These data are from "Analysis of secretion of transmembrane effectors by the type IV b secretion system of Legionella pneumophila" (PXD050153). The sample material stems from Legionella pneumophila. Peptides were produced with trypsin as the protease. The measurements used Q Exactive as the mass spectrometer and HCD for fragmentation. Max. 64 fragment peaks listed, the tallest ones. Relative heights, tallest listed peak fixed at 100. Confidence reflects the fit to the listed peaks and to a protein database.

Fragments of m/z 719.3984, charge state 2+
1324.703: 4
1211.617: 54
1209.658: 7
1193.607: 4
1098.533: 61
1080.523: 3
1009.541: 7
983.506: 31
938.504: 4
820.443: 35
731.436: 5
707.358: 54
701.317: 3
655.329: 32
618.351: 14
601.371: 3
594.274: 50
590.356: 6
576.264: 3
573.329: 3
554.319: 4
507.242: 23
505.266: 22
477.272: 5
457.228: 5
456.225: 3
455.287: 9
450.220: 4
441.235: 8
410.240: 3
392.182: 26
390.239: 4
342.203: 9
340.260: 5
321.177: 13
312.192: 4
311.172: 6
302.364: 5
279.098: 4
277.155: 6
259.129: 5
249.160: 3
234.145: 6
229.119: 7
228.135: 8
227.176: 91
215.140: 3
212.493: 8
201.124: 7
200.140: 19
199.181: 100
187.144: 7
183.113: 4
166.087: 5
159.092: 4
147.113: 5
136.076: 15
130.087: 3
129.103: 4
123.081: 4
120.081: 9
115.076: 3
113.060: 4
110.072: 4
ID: LLIDYLLSGESSK [0.99]
PTMs: none
Elemental formula: C65H108N14O22
Theoretical neutral mass: 1436.7763 Da
Precursor error: +4.2 ppm
Share of listed intensity explained: 79%
Backbone bonds with an ion: 12 of 12
From protein: Type 4 apparatus protein DotZ (dotZ, Q5ZV91)
Residues: 79-91
Species: Legionella pneumophila
Measured neutral mass: 1436.782 Da
Fragment matches: 199.181: a2 | 227.176: b2 | 1098.533: y10 | 1211.617: y11 | 707.358: y7 | 594.274: y6 | 820.443: y8 | 983.506: y9 | 392.182: internal IDY | 507.242: y5 | 505.266: internal LIDY | 136.076: immonium Y | 618.351: b5 | 321.177: y3 | 342.203: internal LID | 455.287: b4 | 229.119: internal ID | 201.124: internal LS | 590.356: a5 | 234.145: y2 | 277.155: internal YL | 147.113: y1 | 340.260: b3 | 477.272: internal YLLS | 731.436: b6 | 279.098: internal DY | 450.220: y4 | 1324.703: y12 | 129.103: y1-H2O | 1193.607: y11-H2O | 390.239: internal YLL | 183.113: internal LS-H2O | 576.264: y6-H2O | 1080.523: y10-H2O | 249.160: internal YL-CO | 130.087: y1-NH3